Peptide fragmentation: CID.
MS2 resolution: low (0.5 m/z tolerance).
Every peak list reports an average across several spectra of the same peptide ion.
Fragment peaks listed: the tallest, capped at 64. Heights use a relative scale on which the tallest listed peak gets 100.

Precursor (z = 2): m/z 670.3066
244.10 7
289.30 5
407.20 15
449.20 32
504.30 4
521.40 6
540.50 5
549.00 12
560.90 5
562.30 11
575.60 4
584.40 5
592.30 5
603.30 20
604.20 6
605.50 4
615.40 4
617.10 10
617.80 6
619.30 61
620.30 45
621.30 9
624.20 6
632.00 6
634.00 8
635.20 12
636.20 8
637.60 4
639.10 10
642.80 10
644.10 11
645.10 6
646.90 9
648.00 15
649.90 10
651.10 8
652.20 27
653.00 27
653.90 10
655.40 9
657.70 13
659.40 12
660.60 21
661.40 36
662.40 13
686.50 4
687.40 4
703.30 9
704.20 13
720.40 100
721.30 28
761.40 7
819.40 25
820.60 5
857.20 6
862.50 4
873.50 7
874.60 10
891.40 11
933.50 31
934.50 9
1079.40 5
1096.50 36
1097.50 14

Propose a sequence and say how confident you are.
NEYNVTGLC[Carbamidomethyl]NR [almost certain, 99%]

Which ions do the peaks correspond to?
b2 244.10; y2 289.30; b3 407.20; y3 449.20; b4-NH3 504.30; y9++ 549.00; y4 562.30; a5 592.30; b5-NH3 603.30; b5-NH3 isotope 604.20; y5 619.30; precursor-H2O++ 661.40; b6-H2O or y6-NH3 703.30; b6-NH3 704.20; y6 720.40; b7-NH3 761.40; y7 819.40; y7 isotope 820.60; b8-H2O 873.50; b8 891.40; y8 933.50; y8 isotope 934.50; y9 1096.50; y9 isotope 1097.50

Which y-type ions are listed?
y2, y3, y4, y5, y6, y7, y8 and y9.

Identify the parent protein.
Protein mak16 (mak16, Q9UTE6), residues 30 to 40.

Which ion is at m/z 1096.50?
m/z 1096.50 = y9; the last 9 residues (YNVTGLCNR), charge 1+.